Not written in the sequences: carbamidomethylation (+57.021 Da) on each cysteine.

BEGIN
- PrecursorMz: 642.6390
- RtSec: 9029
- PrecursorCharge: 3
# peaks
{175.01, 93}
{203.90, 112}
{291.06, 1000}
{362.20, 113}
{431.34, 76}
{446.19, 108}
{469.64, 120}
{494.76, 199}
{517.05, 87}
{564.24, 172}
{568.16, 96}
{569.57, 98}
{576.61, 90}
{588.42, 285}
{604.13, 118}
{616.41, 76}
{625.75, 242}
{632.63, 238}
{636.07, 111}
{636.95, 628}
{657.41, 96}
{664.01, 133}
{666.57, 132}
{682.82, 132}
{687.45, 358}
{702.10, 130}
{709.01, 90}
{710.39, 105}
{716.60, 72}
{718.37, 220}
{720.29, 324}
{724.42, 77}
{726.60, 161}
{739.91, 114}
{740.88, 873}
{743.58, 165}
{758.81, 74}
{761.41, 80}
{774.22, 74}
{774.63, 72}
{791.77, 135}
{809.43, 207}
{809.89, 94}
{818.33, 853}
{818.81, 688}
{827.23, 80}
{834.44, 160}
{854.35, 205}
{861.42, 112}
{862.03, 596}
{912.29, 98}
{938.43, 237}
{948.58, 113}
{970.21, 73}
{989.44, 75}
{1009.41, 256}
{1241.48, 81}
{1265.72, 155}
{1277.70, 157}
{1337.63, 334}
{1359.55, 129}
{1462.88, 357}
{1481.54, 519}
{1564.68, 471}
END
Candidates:
1. ECGVPTCLAFAMNLASGK | 99%
Molecular formula: C81H132N22O26S3
Monoisotopic mass: 1924.8845 Da
Error: +5.5 ppm
Explained intensity: 49%
Peak annotations: 291.06 y3, 362.20 y4, 446.19 b4, 469.64 y9(2+), 494.76 b9(2+), 568.16 b10(2+), 604.13 b11(2+), 636.95 precursor-H2O(3+), 720.29 y7, 726.60 b13(2+), 740.88 y14(2+), 809.43 b15-H2O(2+), 818.33 b15(2+), 862.03 b16(2+), 938.43 y9, 970.21 b9-H2O, 1009.41 y10, 1337.63 b12, 1564.68 b14

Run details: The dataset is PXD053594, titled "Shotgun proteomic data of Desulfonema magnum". Species of origin: Desulfonema magnum str. Montpellier. Experimental condition: material: cells; medium: benzoate; extract: whole-cell lysate, in-solution tryptic digest (shotgun). Proteins were subjected to digestion with trypsin. Spectra from Bruker Daltonics amaZon series. MS2 resolution: low (0.5 m/z tolerance).